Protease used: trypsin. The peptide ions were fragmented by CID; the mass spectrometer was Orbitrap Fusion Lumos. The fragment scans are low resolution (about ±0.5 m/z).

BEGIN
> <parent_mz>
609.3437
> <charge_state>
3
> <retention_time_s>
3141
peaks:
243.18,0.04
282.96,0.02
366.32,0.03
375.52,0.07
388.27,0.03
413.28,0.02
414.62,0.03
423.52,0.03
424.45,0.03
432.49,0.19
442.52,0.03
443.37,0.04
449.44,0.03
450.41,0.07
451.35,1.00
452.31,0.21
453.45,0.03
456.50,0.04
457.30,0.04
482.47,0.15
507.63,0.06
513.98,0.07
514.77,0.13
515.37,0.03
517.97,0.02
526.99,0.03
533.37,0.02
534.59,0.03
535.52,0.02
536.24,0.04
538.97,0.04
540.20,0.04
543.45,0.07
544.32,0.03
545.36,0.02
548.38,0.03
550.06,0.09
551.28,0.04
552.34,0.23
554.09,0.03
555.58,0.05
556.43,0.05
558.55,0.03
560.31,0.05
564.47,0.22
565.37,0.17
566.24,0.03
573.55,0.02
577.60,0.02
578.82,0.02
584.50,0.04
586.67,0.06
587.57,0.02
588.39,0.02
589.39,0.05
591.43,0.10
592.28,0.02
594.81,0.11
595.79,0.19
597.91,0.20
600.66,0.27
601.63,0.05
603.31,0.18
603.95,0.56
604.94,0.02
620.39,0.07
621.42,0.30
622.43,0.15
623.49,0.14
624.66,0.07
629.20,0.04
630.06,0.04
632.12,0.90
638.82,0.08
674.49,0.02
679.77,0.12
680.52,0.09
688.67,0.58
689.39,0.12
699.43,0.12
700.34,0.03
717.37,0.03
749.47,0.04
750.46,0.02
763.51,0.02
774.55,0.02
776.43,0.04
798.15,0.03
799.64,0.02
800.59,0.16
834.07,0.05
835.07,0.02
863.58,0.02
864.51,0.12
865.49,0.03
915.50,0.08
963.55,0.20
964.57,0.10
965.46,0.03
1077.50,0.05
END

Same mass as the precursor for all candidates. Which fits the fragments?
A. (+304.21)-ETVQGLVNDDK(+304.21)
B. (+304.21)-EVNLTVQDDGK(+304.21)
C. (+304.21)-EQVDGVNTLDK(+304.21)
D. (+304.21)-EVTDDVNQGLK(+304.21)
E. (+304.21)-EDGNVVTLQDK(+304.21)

Answer: D ((+304.21)-EVTDDVNQGLK(+304.21)). In terms of matched b and y ions, the counts are 3 for A, 4 for B, 4 for C, 13 for D and 3 for E.

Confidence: 0.99
Matched peaks:
y5^2 432.49
y1 451.35
y1 13C 452.31
b6^2 482.47
b2-H2O 515.37
b2 533.37
y2 564.47
y3 621.42
y3 13C 622.43
b9^2 632.12
b10^2 688.67
y5 863.58
b5 864.51
b5 13C 865.49
b6 963.55
b6 13C 964.57
b7 1077.50